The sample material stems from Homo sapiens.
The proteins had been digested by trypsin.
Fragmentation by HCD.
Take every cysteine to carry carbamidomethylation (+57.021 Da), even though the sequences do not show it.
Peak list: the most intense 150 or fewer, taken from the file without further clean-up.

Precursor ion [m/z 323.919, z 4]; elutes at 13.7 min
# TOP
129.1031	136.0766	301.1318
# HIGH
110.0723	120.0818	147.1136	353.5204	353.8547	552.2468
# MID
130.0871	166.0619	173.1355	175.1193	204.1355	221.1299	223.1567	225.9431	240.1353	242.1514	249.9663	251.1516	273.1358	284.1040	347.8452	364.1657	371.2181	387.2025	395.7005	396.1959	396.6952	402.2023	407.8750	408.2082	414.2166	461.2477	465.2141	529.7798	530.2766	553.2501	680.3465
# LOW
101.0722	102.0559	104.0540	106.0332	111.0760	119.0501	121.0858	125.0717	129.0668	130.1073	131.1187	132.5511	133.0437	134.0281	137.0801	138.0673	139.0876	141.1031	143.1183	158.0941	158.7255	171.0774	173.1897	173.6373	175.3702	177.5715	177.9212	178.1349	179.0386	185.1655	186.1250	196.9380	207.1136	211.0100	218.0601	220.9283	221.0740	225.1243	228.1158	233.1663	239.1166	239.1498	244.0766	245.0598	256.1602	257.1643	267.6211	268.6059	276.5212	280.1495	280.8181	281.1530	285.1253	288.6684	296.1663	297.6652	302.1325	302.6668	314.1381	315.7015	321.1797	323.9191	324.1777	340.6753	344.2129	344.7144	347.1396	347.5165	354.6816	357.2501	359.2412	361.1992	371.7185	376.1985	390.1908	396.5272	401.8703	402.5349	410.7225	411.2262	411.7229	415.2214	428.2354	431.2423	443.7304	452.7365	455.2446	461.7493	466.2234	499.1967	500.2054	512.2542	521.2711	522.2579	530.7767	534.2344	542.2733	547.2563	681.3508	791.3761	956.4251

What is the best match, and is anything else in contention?
  AYHLQKSTCGK - confident

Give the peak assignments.
101.07 imm. Q; 110.07 imm. H; 111.08 imm. H iso1; 129.10 y1-18; 130.09 y1-17; 130.11 y1-18 iso1; 133.04 imm. C(cam); 136.08 imm. Y; 137.08 imm. Y iso1; 147.11 y1; 186.13 y2-18; 204.14 y2; 207.11 a2; 218.06 internal CG; 223.16 internal HL-28; 242.15 internal LQ; 251.15 internal HL; 257.16 internal QK; 267.62 y5-18^2; 273.14 internal YH-28; 301.13 internal YH; 302.13 internal YH iso1; 323.92 precursor^4; 340.68 y6^2; 347.14 y3-17; 353.52 y9^3; 353.85 y9^3 iso1; 364.17 y3; 395.70 y7-18^2; 396.20 y7-17^2; 396.70 y7-17^2 iso1; 407.88 y10^3; 408.21 y10^3 iso1; 414.22 internal YHL; 415.22 internal YHL iso1; 452.74 y8-17^2; 461.25 y8^2; 461.75 y8^2 iso1; 465.21 y4; 529.78 y9^2; 530.28 y9^2 iso1; 530.78 y9^2 iso2; 534.23 y5-18; 542.27 internal YHLQ; 552.25 y5; 553.25 y5 iso1; 680.35 y6; 681.35 y6 iso1; 791.38 y7-17